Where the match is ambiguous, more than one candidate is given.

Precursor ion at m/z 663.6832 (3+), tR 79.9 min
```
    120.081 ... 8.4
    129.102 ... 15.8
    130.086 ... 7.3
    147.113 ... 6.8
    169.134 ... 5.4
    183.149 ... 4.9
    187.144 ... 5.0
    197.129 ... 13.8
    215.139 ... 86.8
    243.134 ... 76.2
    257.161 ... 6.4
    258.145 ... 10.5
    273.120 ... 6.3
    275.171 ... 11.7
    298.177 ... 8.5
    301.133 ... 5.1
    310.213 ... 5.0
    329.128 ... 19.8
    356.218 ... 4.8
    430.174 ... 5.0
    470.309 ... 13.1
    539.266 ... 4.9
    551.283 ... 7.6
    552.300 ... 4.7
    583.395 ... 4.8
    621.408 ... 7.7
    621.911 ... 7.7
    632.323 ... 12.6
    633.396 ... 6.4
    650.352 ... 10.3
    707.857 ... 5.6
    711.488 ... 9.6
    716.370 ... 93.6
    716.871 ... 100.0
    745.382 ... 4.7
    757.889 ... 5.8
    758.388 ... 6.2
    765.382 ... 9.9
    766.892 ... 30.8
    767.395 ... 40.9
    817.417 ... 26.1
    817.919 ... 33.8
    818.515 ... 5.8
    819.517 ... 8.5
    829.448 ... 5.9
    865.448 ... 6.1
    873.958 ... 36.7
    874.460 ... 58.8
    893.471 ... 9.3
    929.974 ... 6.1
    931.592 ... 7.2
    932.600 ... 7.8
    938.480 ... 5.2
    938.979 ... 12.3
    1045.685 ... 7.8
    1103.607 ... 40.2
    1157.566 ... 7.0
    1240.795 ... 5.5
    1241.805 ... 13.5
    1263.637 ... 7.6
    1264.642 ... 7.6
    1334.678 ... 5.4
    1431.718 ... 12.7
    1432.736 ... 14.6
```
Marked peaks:
  147.113 y1
  275.171 y2
  551.283 y4
  650.352 y5
  765.382 y6
  893.471 y7
  1103.607 y9
  1263.637 y10
  632.323 y10²⁺
  1334.678 y11
  1431.718 y12
  716.370 y12²⁺
  766.892 y13²⁺
  817.417 y14²⁺
  873.958 y15²⁺
  938.480 y16²⁺
  243.134 b2
  356.218 b3
  129.102 y1-H2O
  130.086 y1-NH3
  257.161 y2-H2O
  258.145 y2-NH3
  707.857 y12-NH3²⁺
  757.889 y13-H2O²⁺
  865.448 y15-NH3²⁺
  929.974 y16-NH3²⁺
  215.139 a2
  329.128 int. PAC(+57.02)
  430.174 int. TPAC(+57.02)
  539.266 int. PAC(+57.02)PI
  120.081 imm F
  716.871 y12²⁺ isotope
  758.388 y13-H2O²⁺ isotope
  767.395 y13²⁺ isotope
  817.919 y14²⁺ isotope
  874.460 y15²⁺ isotope
  1264.642 y10 isotope
Leading candidate: LELTTPAC(+57.02)PIKDVFEQK
How sure: 99%
Modified residues: carbamidomethylation on C8
Chemical formula: C89H145N21O28S
Theoretical neutral mass: 1988.0289 Da
Precursor error: -0.5 ppm
Protein: Fe-S cluster assembly factor HCF101, chloroplastic (KIW84_011032, A0A9D5BE76)
Precursor neutral mass: 1988.028 Da

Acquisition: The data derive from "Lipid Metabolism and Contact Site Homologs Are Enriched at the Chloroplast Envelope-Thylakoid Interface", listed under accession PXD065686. Sample origin: Lathyrus oleraceus. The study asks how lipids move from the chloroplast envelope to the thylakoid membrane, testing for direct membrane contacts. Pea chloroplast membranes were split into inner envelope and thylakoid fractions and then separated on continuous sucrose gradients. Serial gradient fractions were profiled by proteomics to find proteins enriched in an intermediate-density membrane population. The protease here was trypsin. Which instrument? Orbitrap Eclipse.